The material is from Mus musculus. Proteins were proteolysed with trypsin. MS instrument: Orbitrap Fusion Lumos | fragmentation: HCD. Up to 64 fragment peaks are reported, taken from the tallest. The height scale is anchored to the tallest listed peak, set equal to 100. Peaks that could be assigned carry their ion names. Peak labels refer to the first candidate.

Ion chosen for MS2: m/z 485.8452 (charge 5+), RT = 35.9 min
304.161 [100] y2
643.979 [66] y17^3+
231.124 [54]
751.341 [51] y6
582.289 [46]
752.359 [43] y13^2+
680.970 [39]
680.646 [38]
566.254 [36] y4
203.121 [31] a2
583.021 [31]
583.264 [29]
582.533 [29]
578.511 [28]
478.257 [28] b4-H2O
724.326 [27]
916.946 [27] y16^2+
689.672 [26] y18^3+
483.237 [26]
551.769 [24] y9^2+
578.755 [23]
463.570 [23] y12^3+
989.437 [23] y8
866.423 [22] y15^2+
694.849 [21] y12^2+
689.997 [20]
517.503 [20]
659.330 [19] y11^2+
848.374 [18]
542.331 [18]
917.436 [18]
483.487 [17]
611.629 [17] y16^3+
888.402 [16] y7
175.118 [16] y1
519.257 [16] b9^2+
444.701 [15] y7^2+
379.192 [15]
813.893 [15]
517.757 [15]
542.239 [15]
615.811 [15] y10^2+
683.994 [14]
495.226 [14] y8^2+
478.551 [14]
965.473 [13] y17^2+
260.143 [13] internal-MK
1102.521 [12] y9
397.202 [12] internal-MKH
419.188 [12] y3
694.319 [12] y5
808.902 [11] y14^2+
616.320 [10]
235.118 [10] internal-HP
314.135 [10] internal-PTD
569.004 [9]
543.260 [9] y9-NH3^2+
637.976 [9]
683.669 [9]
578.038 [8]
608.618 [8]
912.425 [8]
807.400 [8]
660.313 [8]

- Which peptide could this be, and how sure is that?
  VMKHPTDLDASKITHGQFDER (confidence 99%)

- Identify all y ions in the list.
  y1, y2, y3, y4, y5, y6, y7, y8, y9, y10, y11, y12, y13, y14, y15, y16, y17 and y18.